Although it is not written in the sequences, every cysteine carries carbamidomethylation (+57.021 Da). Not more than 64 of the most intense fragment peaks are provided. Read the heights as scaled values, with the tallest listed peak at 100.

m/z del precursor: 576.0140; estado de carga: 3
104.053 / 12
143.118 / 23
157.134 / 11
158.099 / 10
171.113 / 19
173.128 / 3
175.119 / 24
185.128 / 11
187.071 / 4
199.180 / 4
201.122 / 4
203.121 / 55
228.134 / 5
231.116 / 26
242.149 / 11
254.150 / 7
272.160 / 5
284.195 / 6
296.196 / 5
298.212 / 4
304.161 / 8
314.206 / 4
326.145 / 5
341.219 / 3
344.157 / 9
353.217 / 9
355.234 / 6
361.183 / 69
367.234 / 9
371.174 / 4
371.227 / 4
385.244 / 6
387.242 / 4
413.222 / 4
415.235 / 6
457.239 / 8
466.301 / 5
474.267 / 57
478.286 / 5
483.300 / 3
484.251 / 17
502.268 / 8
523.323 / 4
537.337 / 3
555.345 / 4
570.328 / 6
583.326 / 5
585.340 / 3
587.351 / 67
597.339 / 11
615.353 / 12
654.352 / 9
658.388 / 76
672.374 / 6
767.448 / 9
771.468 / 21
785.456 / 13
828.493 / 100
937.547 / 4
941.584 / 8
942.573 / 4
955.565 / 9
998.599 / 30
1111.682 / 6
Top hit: MVALSLLGIGLALLGER
Posterior probability: 0.99
PTMs: none | Formula: C78H140N20O21S | Error: -1.2 ppm | Bonds covered: 14 of 16 | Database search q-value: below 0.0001 | From protein: Serum paraoxonase/arylesterase 2 (Pon2, Q62086) | Position in protein: 4-20 | Precursor neutral mass: 1725.020 Da | Order not shown by the fragments: M1-V2, A3-L4
What each peak is:
104.053 / 12 = immonium M
143.118 / 23 = internal VA-CO
157.134 / 11 = internal AL-CO
158.099 / 10 = n/a
171.113 / 19 = internal VA
173.128 / 3 = internal LS-CO
175.119 / 24 = y1
185.128 / 11 = internal AL
187.071 / 4 = internal GE
199.180 / 4 = n/a
201.122 / 4 = internal LS
203.121 / 55 = a2
228.134 / 5 = internal GIG
231.116 / 26 = b2
242.149 / 11 = internal GLA
254.150 / 7 = internal ALS-H2O
272.160 / 5 = internal ALS
284.195 / 6 = internal VAL
296.196 / 5 = internal LSL-H2O
298.212 / 4 = internal LAL
304.161 / 8 = y2
314.206 / 4 = internal LSL
326.145 / 5 = n/a
341.219 / 3 = internal LGIG
344.157 / 9 = y3-NH3
353.217 / 9 = n/a
355.234 / 6 = internal IGLA
361.183 / 69 = y3
367.234 / 9 = n/a
371.174 / 4 = n/a
371.227 / 4 = internal VALS
385.244 / 6 = internal ALSL
387.242 / 4 = a4
413.222 / 4 = n/a
415.235 / 6 = b4
457.239 / 8 = y4-NH3
466.301 / 5 = n/a
474.267 / 57 = y4
478.286 / 5 = n/a
483.300 / 3 = n/a
484.251 / 17 = n/a
502.268 / 8 = b5
523.323 / 4 = n/a
537.337 / 3 = n/a
555.345 / 4 = n/a
570.328 / 6 = n/a
583.326 / 5 = n/a
585.340 / 3 = n/a
587.351 / 67 = y5
597.339 / 11 = b6-H2O
615.353 / 12 = b6
654.352 / 9 = n/a
658.388 / 76 = y6
672.374 / 6 = n/a
767.448 / 9 = b8-H2O
771.468 / 21 = y7
785.456 / 13 = b8
828.493 / 100 = y8
937.547 / 4 = b10-H2O
941.584 / 8 = y9
942.573 / 4 = n/a
955.565 / 9 = b10
998.599 / 30 = y10
1111.682 / 6 = y11

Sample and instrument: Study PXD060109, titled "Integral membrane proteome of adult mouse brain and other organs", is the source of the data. The sample originates from Mus musculus. Sample details: genotype: wild type; material: intestine; extract: integral membrane fraction (carbonate-extracted); time: adult. Cleavage enzyme: trypsin.